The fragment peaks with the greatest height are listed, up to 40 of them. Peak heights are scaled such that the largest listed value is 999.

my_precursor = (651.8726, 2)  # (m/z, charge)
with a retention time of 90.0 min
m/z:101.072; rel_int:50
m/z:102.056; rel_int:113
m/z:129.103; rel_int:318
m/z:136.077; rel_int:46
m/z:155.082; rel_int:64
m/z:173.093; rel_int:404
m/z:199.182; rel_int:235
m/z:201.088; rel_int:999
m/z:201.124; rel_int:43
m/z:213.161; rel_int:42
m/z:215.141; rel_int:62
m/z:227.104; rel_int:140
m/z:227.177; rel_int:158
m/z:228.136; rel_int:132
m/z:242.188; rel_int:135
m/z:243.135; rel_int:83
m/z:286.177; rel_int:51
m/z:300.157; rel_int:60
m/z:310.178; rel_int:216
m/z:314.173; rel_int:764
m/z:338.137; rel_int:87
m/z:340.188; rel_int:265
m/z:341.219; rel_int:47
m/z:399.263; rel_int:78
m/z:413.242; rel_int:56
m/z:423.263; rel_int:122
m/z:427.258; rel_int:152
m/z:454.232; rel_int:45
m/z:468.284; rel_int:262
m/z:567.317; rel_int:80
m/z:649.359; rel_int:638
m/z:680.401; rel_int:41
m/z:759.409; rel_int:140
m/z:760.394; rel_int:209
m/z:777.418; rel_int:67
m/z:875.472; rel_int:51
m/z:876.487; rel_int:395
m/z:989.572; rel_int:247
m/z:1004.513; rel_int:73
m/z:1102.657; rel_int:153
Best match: AELIVQPELKY (firm)
Elemental formula: C61H99N13O18 | Precursor mass error: +5.8 ppm | Taxon: Homo sapiens | Neutral mass: 1301.731 Da | Order not shown by the fragments: A1-E2, P7-E8, K10-Y11
Peaks accounted for:
101.07 → Imm-Q
102.06 → Imm-E
136.08 → Imm-Y
173.09 → a2
199.18 → internal-LI-CO
201.09 → b2
213.16 → internal-IV
215.14 → internal-EL-CO
227.10 → internal-PE
227.18 → internal-LI
228.14 → internal-VQ
242.19 → internal-LK
243.14 → internal-EL
286.18 → a3
310.18 → y2
314.17 → b3
340.19 → internal-PEL
341.22 → internal-IVQ
399.26 → a4
423.26 → y3
427.26 → b4
454.23 → internal-VQPE
468.28 → internal-PELK
649.36 → y5
759.41 → y6-H2O
760.39 → y6-NH3
777.42 → y6
876.49 → y7
989.57 → y8
1102.66 → y9

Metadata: Biological source: Homo sapiens. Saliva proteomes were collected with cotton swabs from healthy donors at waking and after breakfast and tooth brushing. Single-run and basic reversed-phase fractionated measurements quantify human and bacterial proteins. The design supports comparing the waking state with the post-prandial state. Conditions of this sample: material: saliva; clinical group: healthy; fraction: 4. The experiment used HCD for fragmentation.